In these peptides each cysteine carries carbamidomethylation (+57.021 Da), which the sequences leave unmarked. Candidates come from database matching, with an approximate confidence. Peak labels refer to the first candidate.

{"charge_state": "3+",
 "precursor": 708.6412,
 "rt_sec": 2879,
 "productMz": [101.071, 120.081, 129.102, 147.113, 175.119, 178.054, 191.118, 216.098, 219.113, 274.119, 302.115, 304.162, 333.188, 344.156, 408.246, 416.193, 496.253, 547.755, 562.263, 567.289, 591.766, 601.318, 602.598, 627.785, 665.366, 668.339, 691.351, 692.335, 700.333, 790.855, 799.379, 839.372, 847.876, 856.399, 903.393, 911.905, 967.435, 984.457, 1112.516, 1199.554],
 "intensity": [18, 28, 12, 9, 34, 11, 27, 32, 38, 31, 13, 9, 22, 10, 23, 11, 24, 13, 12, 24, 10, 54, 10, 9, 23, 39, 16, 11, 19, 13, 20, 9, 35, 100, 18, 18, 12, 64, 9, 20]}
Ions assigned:
y1 +R 175.119
y9^2+ 627.785
y11^2+ +YY 790.855
y12^2+ +N 847.876
y13^2+ +Q 911.905
b2 +DW 302.115
y6-18 799.379
y13-17^2+ 903.393
a2 274.119
immonium Q 101.071
Peptide call: DWQNYYYHHQQDRDR
Conf.: fairly confident
Mods: none
Chemical formula: C93H122N30O29
Calculated monoisotopic mass: 2122.8994 Da
Mass error: +1.1 ppm
Explained intensity: 23%
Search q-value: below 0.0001
Taxon: Mus musculus
Precursor neutral mass: 2122.902 Da
Residues the ladder does not order: D1-W2, Y7-D14
Probably mixed in: FASQQGMTAYGTR, 2+, precursor 709.33. Ions: b2 219.113, y3 333.188, y4 496.253, b5 562.263, y5 567.289, y6 668.339, y8 856.399, y9 984.457, y10 1112.516, y11 1199.554

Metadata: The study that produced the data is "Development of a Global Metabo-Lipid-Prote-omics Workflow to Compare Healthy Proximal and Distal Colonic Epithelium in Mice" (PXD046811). The sample derives from Mus musculus. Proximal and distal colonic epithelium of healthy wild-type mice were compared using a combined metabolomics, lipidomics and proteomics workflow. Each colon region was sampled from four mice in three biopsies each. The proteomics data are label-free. Recorded for this sample: genotype: wild type; health: healthy. Proteins were digested with trypsin. The fragmentation method was HCD, and the measurements were made on Q Exactive HF-X.